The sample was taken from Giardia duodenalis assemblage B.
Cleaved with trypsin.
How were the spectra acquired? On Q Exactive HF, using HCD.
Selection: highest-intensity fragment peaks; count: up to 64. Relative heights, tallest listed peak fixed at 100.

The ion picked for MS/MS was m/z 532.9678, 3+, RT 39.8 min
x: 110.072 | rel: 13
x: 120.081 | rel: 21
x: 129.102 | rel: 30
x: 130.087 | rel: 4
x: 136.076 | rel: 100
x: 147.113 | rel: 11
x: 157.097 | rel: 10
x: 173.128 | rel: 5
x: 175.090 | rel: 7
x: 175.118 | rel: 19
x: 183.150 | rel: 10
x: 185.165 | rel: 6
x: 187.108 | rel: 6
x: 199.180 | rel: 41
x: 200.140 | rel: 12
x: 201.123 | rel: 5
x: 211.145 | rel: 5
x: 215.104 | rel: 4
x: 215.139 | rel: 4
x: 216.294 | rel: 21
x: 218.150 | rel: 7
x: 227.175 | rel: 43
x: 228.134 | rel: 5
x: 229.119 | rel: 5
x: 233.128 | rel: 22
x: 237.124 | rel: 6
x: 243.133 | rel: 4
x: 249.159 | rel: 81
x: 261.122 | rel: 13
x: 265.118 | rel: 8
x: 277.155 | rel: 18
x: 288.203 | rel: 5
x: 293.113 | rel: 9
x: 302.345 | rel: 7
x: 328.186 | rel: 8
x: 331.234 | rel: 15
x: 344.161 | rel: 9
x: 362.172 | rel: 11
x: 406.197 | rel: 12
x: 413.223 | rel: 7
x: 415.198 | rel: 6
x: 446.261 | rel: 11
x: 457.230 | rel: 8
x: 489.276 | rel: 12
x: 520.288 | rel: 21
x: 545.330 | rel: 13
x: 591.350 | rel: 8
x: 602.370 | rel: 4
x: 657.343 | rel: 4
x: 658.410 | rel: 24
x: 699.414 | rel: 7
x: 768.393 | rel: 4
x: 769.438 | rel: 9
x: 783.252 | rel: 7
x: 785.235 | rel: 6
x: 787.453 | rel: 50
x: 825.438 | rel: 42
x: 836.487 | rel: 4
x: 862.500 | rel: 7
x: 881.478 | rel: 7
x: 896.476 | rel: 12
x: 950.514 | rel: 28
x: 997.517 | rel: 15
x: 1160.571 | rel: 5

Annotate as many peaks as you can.
y1+ +R 175.118; y4+ +PFT 520.288; y5+ +H 657.343; y7+ +PA 825.438; y7++ 413.223; y8+ +A 896.476; y9+ +T 997.517; y10+ +Y 1160.571; b2+ +IL 227.175; a2+ 199.180; int(PYT-H2O) 344.161; int(PYT) 362.172; immonium H 110.072; immonium F 120.081; immonium Y 136.076

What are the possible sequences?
{"ILLPYTAPAHPFTR": "firm"}
Likely co-fragmented peptide: IYELVDLAK/2 at m/z 532.31, with y1+ 147.113; y2+ 218.150; b2+ 277.155; y3+ 331.234; b3+ 406.197; y4+ 446.261; y5+ 545.330; y6+ 658.410; y7+ 787.453; y8+ 950.514